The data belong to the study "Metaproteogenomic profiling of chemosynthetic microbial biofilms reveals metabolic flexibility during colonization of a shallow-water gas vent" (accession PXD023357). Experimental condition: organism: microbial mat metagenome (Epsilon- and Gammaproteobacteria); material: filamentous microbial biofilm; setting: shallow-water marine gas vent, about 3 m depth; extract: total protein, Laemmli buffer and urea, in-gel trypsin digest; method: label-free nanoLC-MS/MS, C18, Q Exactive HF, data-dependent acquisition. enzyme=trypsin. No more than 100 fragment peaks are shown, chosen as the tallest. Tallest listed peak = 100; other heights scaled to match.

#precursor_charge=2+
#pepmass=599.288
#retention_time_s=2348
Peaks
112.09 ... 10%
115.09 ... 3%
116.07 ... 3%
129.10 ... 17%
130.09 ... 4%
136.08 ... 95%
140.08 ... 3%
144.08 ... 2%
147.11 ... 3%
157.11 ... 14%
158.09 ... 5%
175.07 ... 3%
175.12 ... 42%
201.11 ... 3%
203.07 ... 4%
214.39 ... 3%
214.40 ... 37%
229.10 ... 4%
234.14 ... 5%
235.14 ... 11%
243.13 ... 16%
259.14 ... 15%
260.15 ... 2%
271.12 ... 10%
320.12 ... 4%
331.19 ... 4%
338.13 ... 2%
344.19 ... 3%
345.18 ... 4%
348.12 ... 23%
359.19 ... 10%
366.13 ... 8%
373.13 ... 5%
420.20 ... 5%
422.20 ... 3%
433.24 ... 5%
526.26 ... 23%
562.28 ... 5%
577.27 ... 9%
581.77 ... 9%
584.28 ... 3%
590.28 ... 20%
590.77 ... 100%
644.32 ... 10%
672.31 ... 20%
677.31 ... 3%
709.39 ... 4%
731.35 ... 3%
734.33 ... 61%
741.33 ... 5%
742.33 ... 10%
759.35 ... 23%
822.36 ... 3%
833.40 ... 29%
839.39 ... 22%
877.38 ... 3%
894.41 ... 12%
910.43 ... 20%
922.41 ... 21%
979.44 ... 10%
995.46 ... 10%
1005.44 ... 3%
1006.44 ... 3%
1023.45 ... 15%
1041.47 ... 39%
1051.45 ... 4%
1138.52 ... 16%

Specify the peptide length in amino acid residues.
Number of residues: 10.

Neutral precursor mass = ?
Evaluating 2 × (m/z − 1.00728) gives 1196.561 Da.

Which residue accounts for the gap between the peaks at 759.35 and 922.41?
The spacing comes out at 163.06. That corresponds to tyrosine (Y), residue mass 163.06.

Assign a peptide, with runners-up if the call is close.
RMAPSESYTR (near certain, 99%)

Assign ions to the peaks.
{"imm(R-17)": 112.09, "imm(Y)": 136.08, "y1-18": 157.11, "y1-17": 158.09, "y1": 175.12, "y2-17": 259.14, "a2": 260.15, "b2-17": 271.12, "a3": 331.19, "b3": 359.19, "y7^2+": 420.20, "y3-17": 422.20, "y4": 526.26, "prec-18^2+": 590.28, "prec-17^2+": 590.77, "a6": 644.32, "b6": 672.31, "a7": 731.35, "b7-18": 741.33, "b7": 759.35, "y7-17": 822.36, "y7": 839.39, "a8": 894.41, "y8": 910.43, "b8": 922.41, "a9": 995.46, "b9-18": 1005.44, "b9-18 M+1": 1006.44, "b9": 1023.45, "y9": 1041.47}